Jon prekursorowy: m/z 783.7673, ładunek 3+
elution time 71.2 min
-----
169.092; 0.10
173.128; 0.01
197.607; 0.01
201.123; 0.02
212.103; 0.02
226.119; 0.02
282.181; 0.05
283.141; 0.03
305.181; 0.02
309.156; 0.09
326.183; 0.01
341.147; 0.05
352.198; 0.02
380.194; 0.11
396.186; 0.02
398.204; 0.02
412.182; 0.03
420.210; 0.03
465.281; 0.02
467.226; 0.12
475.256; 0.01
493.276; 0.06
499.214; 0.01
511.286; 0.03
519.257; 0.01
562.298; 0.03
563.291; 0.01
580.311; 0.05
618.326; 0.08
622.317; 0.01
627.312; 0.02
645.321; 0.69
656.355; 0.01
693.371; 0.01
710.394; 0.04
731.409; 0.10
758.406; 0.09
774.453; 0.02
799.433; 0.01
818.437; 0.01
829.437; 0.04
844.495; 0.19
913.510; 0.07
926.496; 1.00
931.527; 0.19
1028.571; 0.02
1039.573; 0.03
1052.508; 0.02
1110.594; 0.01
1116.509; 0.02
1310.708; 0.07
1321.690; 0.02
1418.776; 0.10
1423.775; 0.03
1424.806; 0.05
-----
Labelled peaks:
173.128: internal IS-CO
201.123: internal IS
212.103: internal PN
226.119: internal PQ
282.181: internal ALP
283.141: internal PNA
305.181: y3
309.156: internal PPN
341.147: internal PQD
380.194: internal PPNA
396.186: internal SPPN
412.182: internal PQDA
420.210: y4
475.256: internal FDVL
493.276: internal PPNAL
499.214: internal PQDAS
511.286: y10-H2O^2+
519.257: b4
618.326: b5
622.317: internal PAIPQD
627.312: y6-H2O
645.321: y6
731.409: b6
758.406: y7
829.437: y8
844.495: b7
913.510: b8-H2O
926.496: y9
931.527: b8
1028.571: b9
1039.573: y10
1310.708: b12
1418.776: y14
1423.775: b13
Peptide call: KQFDVLISPPNALPAIPQDASK (almost certain)
Formula: C107H173N27O32
Theoretical neutral mass: 2348.2740 Da
Explained intensity: 84%
Bonds covered: 13 of 21
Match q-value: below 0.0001
Protein match: amidase (SMACR_01628, A0A8S8ZWM5)
Protein positions: 445-466
Taxon: Sordaria macrospora
Residues the ladder does not order: K1-D4, P10-A12, P17-Q18, A20-K22

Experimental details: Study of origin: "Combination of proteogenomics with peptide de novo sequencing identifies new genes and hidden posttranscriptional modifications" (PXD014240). Sample organism: Sordaria macrospora. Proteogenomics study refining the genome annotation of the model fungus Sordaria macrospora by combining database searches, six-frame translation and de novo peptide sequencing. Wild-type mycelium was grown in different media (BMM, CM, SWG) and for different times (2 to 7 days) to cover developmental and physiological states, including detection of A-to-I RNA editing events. The digesting enzyme was trypsin.